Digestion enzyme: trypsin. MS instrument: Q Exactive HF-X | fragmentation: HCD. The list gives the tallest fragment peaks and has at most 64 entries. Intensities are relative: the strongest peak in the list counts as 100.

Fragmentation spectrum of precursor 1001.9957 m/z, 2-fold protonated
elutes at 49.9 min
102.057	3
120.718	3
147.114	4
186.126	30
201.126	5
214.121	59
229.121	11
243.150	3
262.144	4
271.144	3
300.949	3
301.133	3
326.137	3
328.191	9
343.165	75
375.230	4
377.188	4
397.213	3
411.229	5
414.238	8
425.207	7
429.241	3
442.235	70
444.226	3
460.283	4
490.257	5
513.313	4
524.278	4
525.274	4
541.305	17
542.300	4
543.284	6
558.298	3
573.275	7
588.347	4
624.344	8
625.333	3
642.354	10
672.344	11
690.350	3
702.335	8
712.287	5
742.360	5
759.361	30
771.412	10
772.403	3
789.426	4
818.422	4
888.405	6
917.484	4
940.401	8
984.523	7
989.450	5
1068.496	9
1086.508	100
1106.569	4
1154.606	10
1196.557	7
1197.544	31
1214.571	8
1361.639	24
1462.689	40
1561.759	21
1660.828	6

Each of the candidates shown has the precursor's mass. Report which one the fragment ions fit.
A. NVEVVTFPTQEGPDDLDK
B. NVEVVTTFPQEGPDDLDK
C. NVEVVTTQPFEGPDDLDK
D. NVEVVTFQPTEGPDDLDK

NVEVVTFQPTEGPDDLDK, labeled D. b and y ions that find a matching peak: 18 for A, 16 for B, 16 for C and 21 for D.

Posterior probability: 99%
What each peak is: y10 (1086.508), b3 (343.165), b4 (442.235), b2 (214.121), y13 (1462.689), y11-NH3 (1197.544), y7 (759.361), a2 (186.126), y12 (1361.639), y14 (1561.759), b5 (541.305), int VE (229.121), b6 (642.354), b7-H2O (771.412), int VEV (328.191), y10-H2O (1068.496), y6 (702.335), y11 (1214.571), b6-H2O (624.344), a4 (414.238), y11-H2O (1196.557), b4-NH3 (425.207), y15 (1660.828), y8 (888.405), int VT (201.126), y4 (490.257), y9 (989.450), b7 (789.426), y1 (147.114), y3 (375.230), a5 (513.313), y2 (262.144), b8 (917.484), int TFQ (377.188), b5-NH3 (524.278), b3-NH3 (326.137), b7-NH3 (772.403), int EVVT (429.241), b6-NH3 (625.333), Imm-E (102.057)